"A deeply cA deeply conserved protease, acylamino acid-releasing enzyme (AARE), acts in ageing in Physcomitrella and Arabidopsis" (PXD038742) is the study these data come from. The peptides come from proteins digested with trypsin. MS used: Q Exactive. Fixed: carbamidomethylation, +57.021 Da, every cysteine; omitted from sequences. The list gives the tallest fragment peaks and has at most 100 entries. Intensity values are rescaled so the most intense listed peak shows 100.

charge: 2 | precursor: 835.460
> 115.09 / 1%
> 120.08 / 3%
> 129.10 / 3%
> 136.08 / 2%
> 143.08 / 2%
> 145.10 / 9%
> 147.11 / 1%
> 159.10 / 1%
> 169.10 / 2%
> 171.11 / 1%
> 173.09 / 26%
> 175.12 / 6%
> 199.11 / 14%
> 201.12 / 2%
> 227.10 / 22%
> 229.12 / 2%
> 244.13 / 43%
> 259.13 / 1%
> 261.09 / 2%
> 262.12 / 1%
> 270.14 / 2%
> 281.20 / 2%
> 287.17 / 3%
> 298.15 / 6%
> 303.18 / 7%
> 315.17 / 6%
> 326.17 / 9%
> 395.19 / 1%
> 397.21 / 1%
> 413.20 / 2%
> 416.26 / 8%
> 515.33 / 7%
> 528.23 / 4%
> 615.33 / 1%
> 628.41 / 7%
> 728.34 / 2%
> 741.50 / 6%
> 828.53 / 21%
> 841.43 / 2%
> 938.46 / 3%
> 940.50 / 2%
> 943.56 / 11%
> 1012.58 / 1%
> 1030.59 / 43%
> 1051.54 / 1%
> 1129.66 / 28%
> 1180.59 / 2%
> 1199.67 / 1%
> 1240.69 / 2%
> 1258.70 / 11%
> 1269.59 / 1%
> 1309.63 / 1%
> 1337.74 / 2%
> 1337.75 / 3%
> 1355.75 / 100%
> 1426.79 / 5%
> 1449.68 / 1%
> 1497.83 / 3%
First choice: TAAAPEVSDSLLVIGAR [near certain]
Modifications: none
Calculated mass: 1668.9046 Da
Bond coverage: 14 of 16
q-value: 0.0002
Precursor neutral mass: 1668.905 Da
Fragment ions:
ion	m/z
y1+	175.12
y3+	303.18
y4+	416.26
y5+	515.33
y6+	628.41
y7+	741.50
y8+	828.53
y9+	943.56
y10+	1030.59
y11+	1129.66
y12+	1258.70
y13+	1355.75
y14+	1426.79
y15+	1497.83
b2+	173.09
b3+	244.13
b4+	315.17
y10-H2O+	1012.58
y12-H2O+	1240.69
y13-H2O+	1337.74
a2+	145.10
a4+	287.17
int. AA-CO	115.09
int. AA	143.08
int. AP	169.10
int. IG	171.11
int. PE-CO	199.11
int. SL	201.12
int. PE	227.10
int. PEV	326.17
int. APEV	397.21
int. PEVS	413.20
int. PEVSD	528.23